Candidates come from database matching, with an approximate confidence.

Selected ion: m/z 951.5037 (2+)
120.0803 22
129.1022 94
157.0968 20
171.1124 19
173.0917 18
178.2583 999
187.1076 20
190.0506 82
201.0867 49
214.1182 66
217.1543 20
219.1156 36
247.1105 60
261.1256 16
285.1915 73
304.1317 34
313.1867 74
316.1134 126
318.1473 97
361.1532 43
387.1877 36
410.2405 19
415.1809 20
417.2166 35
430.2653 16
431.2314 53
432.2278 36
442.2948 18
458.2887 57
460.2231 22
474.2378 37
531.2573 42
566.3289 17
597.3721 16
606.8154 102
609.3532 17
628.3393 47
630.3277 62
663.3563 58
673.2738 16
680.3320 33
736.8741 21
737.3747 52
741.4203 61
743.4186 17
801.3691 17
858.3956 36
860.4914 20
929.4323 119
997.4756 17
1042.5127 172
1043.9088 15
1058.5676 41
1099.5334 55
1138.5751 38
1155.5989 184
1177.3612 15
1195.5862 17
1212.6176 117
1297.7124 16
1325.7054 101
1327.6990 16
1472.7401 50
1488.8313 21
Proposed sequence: AEDVGSNKGAIIGLM(+15.99)VGGVV (confidence 99%)
Mods: oxidation on M15; Molecular formula: C81H140N22O28S; Bonds covered: 13 of 19; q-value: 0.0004; Measured neutral mass: 1900.993 Da; Residues the ladder does not order: A1-E2, G5-N7, V16-G18
Matched peaks: 217.1543 -> y2; 430.2653 -> y5; 860.4914 -> y9; 201.0867 -> b2; 316.1134 -> b3; 415.1809 -> b4; 673.2738 -> b7; 801.3691 -> b8; 858.3956 -> b9; 929.4323 -> b10; 1042.5127 -> b11; 1155.5989 -> b12; 1212.6176 -> b13; 606.8154 -> b13++; 1325.7054 -> b14; 663.3563 -> b14++; 1472.7401 -> b15; 736.8741 -> b15++; 313.1867 -> y4-H2O; 1138.5751 -> b12-NH3; 1195.5862 -> b13-NH3; 173.0917 -> a2; 387.1877 -> a4; 1297.7124 -> a14; 214.1182 -> int(VGG); 304.1317 -> int(M(+15.99)VG); 318.1473 -> int(GLM(+15.99)); 361.1532 -> int(M(+15.99)VGG); 417.2166 -> int(GLM(+15.99)V); 431.2314 -> int(IGLM(+15.99))

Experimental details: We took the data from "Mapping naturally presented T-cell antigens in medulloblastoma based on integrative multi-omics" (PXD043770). The sample under study is from Homo sapiens. Protease: none. Mass spectrometer Orbitrap Fusion Lumos, fragmentation HCD.